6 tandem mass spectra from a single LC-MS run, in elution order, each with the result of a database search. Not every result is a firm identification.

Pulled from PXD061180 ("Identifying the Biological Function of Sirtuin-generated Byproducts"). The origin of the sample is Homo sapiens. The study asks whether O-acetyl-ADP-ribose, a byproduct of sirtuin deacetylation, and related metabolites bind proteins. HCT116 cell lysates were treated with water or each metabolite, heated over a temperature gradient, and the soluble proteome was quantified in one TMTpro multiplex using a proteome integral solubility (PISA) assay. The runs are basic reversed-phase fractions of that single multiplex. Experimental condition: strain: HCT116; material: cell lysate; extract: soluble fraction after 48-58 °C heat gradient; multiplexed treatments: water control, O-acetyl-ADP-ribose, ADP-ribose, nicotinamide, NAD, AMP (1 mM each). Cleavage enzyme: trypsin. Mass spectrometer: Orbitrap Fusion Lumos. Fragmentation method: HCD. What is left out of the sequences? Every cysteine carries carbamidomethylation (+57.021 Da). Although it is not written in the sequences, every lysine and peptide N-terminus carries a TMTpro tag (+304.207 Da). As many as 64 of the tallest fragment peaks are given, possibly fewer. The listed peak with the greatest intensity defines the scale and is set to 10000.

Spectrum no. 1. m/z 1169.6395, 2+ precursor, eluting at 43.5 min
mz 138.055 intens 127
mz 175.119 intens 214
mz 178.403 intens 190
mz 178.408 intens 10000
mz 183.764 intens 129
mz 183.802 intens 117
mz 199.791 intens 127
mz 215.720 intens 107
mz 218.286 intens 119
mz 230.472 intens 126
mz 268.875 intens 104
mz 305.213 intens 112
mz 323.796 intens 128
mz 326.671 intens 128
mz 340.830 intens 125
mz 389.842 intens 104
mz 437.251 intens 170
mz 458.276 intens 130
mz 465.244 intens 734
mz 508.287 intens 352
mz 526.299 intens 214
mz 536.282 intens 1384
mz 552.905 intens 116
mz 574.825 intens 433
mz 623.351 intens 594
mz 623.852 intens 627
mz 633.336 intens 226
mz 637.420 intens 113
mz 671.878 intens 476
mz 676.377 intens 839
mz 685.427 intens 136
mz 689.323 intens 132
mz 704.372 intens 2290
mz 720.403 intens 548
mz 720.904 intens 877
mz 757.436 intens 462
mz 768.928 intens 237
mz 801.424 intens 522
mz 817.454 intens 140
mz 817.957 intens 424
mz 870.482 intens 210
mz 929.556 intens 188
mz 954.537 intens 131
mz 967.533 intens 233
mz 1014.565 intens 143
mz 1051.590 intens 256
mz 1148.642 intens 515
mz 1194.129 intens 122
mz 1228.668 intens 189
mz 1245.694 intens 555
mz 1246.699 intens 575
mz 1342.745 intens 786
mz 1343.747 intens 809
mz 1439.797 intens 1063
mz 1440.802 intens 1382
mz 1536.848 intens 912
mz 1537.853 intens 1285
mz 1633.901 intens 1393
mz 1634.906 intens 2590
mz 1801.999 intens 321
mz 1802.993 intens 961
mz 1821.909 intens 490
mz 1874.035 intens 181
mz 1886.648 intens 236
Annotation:
y1	175.12
y10	954.54
y11	1051.59
y11++	526.30
y12	1148.64
y12++	574.83
y13	1245.69
y13++	623.35
y14	1342.75
y14++	671.88
y15	1439.80
y15++	720.40
y16	1536.85
y16++	768.93
y17	1633.90
y17++	817.45
y19	1802.00
b1	465.24
b2	536.28
b3	633.34
b4	704.37
b5	801.42
y13-NH3	1228.67
a1	437.25
a2	508.29
a4	676.38
whole tag	305.21
y13++ iso1	623.85
y15++ iso1	720.90
y17++ iso1	817.96
y13 iso1	1246.70
y14 iso1	1343.75
y15 iso1	1440.80
y16 iso1	1537.85
y17 iso1	1634.91
y19 iso1	1802.99
Call: CAPAPPPPPPPPTSGPIGGLR isolated at M+1, probability 99%
Modified residues: only the fixed ones
Matched intensity: 63%
Cleavages seen: 12 of 20
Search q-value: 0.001

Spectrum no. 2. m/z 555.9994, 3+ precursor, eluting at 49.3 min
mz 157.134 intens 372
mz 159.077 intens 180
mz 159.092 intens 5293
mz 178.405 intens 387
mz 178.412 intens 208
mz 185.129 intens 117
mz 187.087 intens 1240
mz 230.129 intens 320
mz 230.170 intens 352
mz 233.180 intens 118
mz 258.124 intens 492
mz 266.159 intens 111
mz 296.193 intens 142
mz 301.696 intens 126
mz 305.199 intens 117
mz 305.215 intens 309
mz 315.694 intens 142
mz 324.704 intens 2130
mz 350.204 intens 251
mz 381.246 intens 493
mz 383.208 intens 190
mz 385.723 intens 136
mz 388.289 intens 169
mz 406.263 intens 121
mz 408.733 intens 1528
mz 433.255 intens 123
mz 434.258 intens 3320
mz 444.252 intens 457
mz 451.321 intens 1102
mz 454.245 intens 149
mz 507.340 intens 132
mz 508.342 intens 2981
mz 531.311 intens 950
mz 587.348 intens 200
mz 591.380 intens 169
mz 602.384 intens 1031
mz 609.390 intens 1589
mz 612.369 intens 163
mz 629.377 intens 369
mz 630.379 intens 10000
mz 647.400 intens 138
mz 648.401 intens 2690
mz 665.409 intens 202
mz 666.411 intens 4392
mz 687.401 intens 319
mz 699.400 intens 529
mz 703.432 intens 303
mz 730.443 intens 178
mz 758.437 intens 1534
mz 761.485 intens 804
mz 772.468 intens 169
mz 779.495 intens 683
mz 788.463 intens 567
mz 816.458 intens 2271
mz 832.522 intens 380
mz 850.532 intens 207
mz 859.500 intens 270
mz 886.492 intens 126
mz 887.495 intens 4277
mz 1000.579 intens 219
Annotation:
y1	451.32
y2	508.34
y3	609.39
y3++	305.20
y4	666.41
y5	779.50
y6	850.53
b1	434.26
b2	531.31
b3	630.38
b4	816.46
b5	887.50
b6	1000.58
y3-H2O	591.38
y3-H2O++	296.19
y4-H2O	648.40
y4-H2O++	324.70
y5-H2O	761.49
y5-H2O++	381.25
y6-H2O	832.52
b3-H2O	612.37
a1	406.26
a3	602.38
a4	788.46
a5	859.50
internal-AI-CO	157.13
internal-GT	159.08
internal-AI	185.13
internal-WA-CO	230.13
internal-WA	258.12
internal-PVW	383.21
internal-PVWA	454.25
imm(W)	159.09
whole tag	305.22
Call: EPVWAIGTGK, probability 99%
Modified residues: only the fixed ones
Matched intensity: 84%
Cleavages seen: 9 of 9
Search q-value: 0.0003

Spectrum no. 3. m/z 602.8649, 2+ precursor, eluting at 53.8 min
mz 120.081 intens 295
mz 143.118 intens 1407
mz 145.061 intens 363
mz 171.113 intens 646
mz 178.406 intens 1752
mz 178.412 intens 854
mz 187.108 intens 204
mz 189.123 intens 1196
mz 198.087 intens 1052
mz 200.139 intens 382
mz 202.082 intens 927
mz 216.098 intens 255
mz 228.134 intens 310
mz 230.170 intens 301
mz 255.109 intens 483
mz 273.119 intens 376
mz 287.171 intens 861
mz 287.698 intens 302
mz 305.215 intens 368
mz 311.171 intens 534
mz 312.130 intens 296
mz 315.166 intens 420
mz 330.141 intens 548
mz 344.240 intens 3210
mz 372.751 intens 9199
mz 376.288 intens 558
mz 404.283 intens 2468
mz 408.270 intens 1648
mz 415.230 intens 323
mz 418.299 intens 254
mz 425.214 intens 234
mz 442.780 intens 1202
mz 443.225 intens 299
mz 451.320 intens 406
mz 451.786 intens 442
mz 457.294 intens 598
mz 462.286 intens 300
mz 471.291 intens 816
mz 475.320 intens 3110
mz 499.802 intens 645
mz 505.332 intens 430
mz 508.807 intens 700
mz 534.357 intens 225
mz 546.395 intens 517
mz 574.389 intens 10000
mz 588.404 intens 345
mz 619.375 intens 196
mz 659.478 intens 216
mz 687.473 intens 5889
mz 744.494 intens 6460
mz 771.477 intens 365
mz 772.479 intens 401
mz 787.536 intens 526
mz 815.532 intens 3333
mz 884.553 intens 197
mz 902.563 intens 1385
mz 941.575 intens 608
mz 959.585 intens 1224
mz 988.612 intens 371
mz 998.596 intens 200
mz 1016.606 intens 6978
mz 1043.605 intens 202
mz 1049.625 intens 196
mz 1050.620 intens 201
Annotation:
y2	189.12
b1	404.28
b2	475.32
b3	574.39
b4	687.47
b5	744.49
b6	815.53
b7	902.56
b8	959.59
b9	1016.61
y2-H2O	171.11
y3-H2O	228.13
y6-H2O	443.23
b7-H2O	884.55
b8-H2O	941.58
b9-H2O	998.60
a1	376.29
a3	546.40
a4	659.48
a6	787.54
a9	988.61
internal-SG	145.06
internal-GAS-H2O	198.09
internal-SGG	202.08
internal-GAS	216.10
internal-GASG	273.12
internal-SGGI	315.17
whole tag	305.22
Call: VAVLGASGGIG, probability 99%
Modified residues: only the fixed ones
Matched intensity: 62%
Cleavages seen: 9 of 10
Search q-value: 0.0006

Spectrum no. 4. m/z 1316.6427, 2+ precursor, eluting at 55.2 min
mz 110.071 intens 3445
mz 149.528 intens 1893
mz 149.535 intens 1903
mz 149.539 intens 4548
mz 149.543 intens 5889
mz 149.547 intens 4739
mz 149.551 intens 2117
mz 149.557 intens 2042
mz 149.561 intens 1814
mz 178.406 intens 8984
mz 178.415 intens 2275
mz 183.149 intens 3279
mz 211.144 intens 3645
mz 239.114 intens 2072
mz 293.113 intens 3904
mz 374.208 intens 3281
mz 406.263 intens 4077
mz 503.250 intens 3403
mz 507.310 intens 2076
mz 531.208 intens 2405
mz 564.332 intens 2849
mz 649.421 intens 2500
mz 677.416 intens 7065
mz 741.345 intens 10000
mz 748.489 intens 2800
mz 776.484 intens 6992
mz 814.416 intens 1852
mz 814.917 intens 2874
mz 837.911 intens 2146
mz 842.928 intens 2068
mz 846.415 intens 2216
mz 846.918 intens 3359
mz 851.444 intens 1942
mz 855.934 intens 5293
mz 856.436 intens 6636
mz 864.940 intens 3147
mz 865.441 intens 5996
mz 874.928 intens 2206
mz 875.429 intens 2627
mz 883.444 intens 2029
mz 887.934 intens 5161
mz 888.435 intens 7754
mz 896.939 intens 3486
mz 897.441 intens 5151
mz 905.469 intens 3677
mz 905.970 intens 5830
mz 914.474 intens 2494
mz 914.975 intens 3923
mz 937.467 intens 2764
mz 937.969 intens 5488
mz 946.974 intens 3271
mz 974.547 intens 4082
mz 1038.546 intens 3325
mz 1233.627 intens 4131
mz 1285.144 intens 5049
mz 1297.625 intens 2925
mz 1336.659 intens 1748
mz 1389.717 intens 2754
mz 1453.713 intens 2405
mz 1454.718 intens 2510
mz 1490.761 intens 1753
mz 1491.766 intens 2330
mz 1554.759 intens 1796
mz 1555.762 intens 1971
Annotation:
y4	531.21
y6	741.35
b1	406.26
b2	507.31
b3	564.33
b4	677.42
b5	776.48
b7	1038.55
b10	1297.63
b12	1453.71
b13	1554.76
b14++	846.42
b15++	896.94
b7-CH4SO	974.55
b10-CH4SO	1233.63
b12-CH4SO	1389.72
b13-CH4SO	1490.76
b15-H2O++	887.93
b16-H2O++	937.47
a4	649.42
a5	748.49
internal-PIY	374.21
internal-PIYE	503.25
imm(H)	110.07
b14++ iso1	846.92
b15-H2O++ iso1	888.44
b15++ iso1	897.44
b16-H2O++ iso1	937.97
b12 iso1	1454.72
b13-CH4SO iso1	1491.77
b13 iso1	1555.76
Call: TTGIVM[Oxidation]DSGDGVTHTVPIYEGY, probability 98%
Modified residues: oxidation on M6
Matched intensity: 51%
Cleavages seen: 13 of 21
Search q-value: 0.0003

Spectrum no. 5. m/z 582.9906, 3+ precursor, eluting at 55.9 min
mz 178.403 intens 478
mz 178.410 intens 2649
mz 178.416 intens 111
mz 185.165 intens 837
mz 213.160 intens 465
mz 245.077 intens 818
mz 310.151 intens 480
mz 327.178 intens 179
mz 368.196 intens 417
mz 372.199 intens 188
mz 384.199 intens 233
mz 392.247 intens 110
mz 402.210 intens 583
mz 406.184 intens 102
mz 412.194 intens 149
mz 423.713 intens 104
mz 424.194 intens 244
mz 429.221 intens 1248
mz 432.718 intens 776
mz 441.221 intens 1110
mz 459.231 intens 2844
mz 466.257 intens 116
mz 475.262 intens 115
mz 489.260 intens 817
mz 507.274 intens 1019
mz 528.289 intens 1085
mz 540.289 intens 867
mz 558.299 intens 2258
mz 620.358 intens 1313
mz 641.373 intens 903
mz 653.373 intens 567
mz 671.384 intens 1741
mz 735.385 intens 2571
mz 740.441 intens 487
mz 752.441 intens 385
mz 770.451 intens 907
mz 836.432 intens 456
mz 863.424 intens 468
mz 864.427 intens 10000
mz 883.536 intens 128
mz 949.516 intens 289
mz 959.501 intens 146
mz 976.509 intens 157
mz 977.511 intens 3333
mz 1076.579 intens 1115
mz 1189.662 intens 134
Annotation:
y4	402.21
y5	459.23
y6	558.30
y7	671.38
y8	770.45
y9	883.54
b1	392.25
b2	507.27
b3	620.36
b4	735.39
b5	864.43
b6	977.51
b7	1076.58
b8	1189.66
y3-H2O	327.18
y4-H2O	384.20
y5-H2O	441.22
y6-H2O	540.29
y7-H2O	653.37
y8-H2O	752.44
b2-H2O	489.26
b6-H2O	959.50
a5	836.43
a6	949.52
internal-IV-CO	185.17
internal-IV	213.16
internal-DE	245.08
Call: SDIDEIVLVGGST[Dehydrated]R, probability 50%; alternatively SDIDEIVLVGGS[Dehydrated]TR, probability 35%
The peaks do not settle the modification site.

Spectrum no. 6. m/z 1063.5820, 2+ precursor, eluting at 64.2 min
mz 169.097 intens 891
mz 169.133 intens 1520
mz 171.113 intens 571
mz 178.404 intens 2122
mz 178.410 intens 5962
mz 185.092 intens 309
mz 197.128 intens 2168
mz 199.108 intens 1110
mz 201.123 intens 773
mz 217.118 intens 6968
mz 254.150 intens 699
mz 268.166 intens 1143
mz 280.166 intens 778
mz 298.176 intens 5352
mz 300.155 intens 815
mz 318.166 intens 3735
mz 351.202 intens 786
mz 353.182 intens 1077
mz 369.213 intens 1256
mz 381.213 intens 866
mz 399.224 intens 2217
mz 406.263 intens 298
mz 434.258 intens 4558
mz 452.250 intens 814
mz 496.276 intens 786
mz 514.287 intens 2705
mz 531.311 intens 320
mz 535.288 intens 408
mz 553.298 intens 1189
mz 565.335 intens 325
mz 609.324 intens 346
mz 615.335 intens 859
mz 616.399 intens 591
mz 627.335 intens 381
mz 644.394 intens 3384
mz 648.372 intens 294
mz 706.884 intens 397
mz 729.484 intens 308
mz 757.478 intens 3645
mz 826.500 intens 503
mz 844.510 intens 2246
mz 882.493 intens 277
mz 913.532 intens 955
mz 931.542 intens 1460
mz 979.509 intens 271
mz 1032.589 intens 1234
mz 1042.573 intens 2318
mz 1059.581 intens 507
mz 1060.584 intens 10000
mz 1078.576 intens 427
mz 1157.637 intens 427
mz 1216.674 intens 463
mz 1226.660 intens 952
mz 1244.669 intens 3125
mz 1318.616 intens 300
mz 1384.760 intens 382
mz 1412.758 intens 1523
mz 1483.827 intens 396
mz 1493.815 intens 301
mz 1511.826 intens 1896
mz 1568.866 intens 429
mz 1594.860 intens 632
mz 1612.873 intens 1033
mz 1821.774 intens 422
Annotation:
y2	217.12
y3	318.17
y5	514.29
y6	615.34
y9	882.49
b1	434.26
b2	531.31
b3	644.39
b4	757.48
b5	844.51
b6	931.54
b7	1060.58
b8	1157.64
b9	1244.67
b11	1412.76
b12	1511.83
b13	1612.87
y2-H2O	199.11
y3-H2O	300.16
y4-H2O	399.22
y5-H2O	496.28
b5-H2O	826.50
b6-H2O	913.53
b7-H2O	1042.57
b9-H2O	1226.66
b12-H2O	1493.82
b13-H2O	1594.86
a1	406.26
a3	616.40
a4	729.48
a7	1032.59
a9	1216.67
a11	1384.76
a12	1483.83
internal-PA	169.10
internal-PV-CO	169.13
internal-AV	171.11
internal-PS	185.09
internal-PV	197.13
internal-LS	201.12
internal-PAV	268.17
internal-VTP-H2O	280.17
internal-VTP	298.18
internal-PSPA	353.18
internal-PAVT	369.21
internal-PSPAV	452.25
internal-PSPAVT	553.30
internal-PAVTPV	565.34
internal-PILSSE	627.34
Call: EPILSSEPSPAVTPVTPT, probability 99%
Modified residues: only the fixed ones
Matched intensity: 85%
Cleavages seen: 14 of 17
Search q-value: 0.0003